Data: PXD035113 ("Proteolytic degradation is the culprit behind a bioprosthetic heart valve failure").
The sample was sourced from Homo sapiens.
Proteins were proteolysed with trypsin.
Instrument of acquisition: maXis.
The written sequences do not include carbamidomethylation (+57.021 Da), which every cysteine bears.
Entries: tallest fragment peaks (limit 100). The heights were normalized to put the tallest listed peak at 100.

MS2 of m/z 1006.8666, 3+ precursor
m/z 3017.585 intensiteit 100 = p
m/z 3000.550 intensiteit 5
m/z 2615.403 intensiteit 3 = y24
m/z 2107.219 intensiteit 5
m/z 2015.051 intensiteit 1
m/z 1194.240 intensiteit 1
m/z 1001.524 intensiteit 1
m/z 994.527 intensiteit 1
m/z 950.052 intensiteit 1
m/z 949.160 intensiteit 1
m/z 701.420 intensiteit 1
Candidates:
- TATESFASDPILYRPVAVALDTKGPEIR picked at isotope +1 (prob. 0.20)
- TATESFASDPILYR[Deamidated]PVAVALDTKGPEIR (prob. 0.10)